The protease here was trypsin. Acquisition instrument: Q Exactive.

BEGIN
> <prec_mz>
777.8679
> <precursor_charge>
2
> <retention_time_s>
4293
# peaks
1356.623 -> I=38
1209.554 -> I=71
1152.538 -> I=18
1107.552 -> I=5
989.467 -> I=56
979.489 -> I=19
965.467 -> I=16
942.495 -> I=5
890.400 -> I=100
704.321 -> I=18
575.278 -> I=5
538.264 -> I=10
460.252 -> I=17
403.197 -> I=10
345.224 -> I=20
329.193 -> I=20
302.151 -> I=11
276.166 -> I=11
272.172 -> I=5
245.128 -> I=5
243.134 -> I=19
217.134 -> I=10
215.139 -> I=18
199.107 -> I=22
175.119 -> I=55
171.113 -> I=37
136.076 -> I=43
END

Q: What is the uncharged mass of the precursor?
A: 1553.721 Da, obtained as 2 × (m/z − 1.00728).

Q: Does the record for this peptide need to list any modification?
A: The answer is no.

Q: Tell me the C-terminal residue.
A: It is arginine (R).

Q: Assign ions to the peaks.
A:
m/z 175.12: y1 +R
m/z 345.22: y3 +VA
m/z 460.25: y4 +D
m/z 575.28: y5 +D
m/z 704.32: y6 +E
m/z 890.40: y7 +W
m/z 989.47: y8 +V
m/z 1152.54: y9 +Y
m/z 1209.55: y10 +G
m/z 1356.62: y11 +F
m/z 199.11: b2 +TP
m/z 403.20: b4 +FG
m/z 171.11: a2
m/z 217.13: internal-PF-CO
m/z 245.13: internal-PF
m/z 302.15: internal-PFG
m/z 136.08: imm Y

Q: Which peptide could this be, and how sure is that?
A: TPFGYVWEDDVAR
Probability: 99%
Not ruled out: none in contention